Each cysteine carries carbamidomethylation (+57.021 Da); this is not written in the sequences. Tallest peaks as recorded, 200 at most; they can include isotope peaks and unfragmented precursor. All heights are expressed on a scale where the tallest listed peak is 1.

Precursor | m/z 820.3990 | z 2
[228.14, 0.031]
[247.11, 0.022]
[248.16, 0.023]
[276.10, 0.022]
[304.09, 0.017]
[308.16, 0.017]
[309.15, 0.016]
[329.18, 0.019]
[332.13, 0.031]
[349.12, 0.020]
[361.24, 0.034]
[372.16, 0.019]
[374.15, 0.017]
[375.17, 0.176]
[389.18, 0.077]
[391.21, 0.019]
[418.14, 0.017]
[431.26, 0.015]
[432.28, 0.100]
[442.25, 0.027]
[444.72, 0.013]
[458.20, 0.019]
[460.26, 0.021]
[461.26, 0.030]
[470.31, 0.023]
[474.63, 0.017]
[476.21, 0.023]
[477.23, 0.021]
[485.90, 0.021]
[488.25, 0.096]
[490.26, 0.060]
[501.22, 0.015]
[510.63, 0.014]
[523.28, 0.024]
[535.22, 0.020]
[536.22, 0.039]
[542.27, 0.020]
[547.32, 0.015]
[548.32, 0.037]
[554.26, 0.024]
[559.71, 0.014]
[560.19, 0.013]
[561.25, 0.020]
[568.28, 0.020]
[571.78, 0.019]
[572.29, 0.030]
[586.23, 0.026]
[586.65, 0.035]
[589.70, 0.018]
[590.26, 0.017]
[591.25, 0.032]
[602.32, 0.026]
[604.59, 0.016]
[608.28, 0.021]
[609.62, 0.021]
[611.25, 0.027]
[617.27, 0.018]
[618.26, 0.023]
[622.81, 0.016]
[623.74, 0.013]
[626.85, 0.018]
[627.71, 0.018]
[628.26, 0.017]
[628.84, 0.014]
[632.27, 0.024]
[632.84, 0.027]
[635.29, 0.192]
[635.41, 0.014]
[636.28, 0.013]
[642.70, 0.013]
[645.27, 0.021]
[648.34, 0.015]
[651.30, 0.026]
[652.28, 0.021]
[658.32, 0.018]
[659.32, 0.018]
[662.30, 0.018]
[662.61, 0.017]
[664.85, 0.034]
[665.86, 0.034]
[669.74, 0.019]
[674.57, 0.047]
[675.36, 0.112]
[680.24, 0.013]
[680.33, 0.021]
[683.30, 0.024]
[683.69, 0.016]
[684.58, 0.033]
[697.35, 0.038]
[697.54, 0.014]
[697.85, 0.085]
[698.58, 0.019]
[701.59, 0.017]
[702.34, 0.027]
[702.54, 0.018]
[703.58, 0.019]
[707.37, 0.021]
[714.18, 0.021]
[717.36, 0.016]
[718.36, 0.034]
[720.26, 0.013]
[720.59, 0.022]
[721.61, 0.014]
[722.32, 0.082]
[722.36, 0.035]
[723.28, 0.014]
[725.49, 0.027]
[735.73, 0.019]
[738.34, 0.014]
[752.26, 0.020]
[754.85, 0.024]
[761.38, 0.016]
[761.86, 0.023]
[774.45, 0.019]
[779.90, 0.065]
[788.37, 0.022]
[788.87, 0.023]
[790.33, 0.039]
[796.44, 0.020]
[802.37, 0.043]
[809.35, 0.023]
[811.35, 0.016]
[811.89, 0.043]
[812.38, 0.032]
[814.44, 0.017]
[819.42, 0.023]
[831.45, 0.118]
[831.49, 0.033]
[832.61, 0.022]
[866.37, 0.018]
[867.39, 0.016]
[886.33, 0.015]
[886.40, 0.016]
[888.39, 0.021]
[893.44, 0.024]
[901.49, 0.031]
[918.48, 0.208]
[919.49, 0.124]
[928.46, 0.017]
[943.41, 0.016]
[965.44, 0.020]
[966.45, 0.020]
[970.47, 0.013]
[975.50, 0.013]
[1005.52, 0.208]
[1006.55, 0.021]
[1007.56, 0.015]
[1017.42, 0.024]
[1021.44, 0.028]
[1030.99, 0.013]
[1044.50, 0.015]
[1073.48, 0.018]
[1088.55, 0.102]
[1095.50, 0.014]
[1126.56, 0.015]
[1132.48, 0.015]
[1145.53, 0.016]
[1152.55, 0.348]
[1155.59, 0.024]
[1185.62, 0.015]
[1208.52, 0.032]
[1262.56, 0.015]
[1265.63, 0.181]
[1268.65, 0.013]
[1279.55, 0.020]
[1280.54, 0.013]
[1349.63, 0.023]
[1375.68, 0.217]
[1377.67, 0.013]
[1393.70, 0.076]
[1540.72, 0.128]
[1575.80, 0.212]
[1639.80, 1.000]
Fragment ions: 248.16 y2, 361.24 y3, 432.28 y4, 675.36 y6, 831.45 y8, 918.48 y9, 1005.52 y10, 1152.55 y11, 1265.63 y12, 1393.70 y13, 697.35 y13 2+, 1540.72 y14, 247.11 b2, 375.17 b3, 488.25 b4, 635.29 b5, 722.32 b6, 809.35 b7, 866.37 b8, 965.44 b9, 1208.52 b11, 1279.55 b12, 814.44 y8-NH3, 1375.68 y13-H2O, 761.86 y14-H2O 2+, 617.27 b5-H2O, 618.26 b5-NH3, 658.32 b6-CH4SO, 802.37 b8-CH4SO, 460.26 a4, 811.89 p-NH3 2+, 1639.80 p, 389.18 internal M[Oxidation]QL, 476.21 internal QLM[Oxidation]S, 536.22 internal M[Oxidation]QLM[Oxidation], 812.38 p-NH3 2+ iso1, 919.49 y9 iso1, 966.45 b9 iso1
Suggested sequence: VM[Oxidation]QLM[Oxidation]SSGVENALTK
Match probability: 99%
Explained intensity: 56%; Backbone bonds with an ion: 12 of 14; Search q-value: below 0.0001; Stretches of unproven order: E10-N11, T14-K15

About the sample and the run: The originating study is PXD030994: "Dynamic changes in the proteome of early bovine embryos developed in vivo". Derived from Bos taurus. The proteins had been digested by trypsin. Instrument used: timsTOF Pro.